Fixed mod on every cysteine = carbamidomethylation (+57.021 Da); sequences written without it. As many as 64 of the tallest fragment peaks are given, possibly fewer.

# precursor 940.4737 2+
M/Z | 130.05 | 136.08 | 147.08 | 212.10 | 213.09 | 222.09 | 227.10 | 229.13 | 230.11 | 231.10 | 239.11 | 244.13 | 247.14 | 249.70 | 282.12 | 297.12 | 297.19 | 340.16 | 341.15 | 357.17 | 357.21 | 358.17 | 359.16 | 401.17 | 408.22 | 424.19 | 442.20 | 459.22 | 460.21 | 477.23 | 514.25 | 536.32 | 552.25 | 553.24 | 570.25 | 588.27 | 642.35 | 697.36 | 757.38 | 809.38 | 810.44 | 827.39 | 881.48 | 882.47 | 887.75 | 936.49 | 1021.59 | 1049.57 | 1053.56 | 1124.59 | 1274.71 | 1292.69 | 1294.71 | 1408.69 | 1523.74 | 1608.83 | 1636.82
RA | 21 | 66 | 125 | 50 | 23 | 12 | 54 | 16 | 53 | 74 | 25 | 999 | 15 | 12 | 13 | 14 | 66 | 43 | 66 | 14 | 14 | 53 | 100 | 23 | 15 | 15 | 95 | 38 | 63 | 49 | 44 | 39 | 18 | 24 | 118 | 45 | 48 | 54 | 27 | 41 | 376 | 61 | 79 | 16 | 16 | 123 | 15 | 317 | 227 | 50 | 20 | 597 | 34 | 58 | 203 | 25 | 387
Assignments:
y1 147.08
y2 244.13
y3 357.21
y7 757.38
y10 1053.56
y11 1124.59
y13 1292.69
b2 231.10
b3 359.16
b4 460.21
b5 588.27
b8 827.39
b15 1523.74
b16 1636.82
y1-NH3 130.05
y2-NH3 227.10
b2-H2O 213.09
b3-H2O 341.15
b4-H2O 442.20
b5-H2O 570.25
b8-H2O 809.38
a16 1608.83
int. QT-H2O 212.10
int. QT 230.11
int. PAK 297.19
int. QTQ-H2O 340.16
int. QTQ 358.17
int. PTSD 401.17
int. PAAPA 408.22
int. PTSDI 514.25
int. PAAPAK 536.32
Call: TEQTQPAAPAKPTSDIPQ [very strong, 99%]
Modifications: none
Elemental formula: C80H130N22O30
Monoisotopic mass: 1878.9323 Da
Precursor mass error: +0.3 ppm
Explained intensity: 72%
Bonds covered: 10 of 17
Organism: Enterobacter cloacae
Neutral mass: 1878.933 Da
Residues the ladder does not order: T1-E2, P6-A7, P9-K11, P12-D15

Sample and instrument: The biological source of the sample is Enterobacter cloacae. Sample details: strain: ATCC 23355; material: cell lysate; extract: streptavidin enrichment of click-labelled proteins. Protease: trypsin. The instrument was Q Exactive Plus. Multiply charged fragments may be listed at their singly charged m/z, since the data were charge-deconvoluted.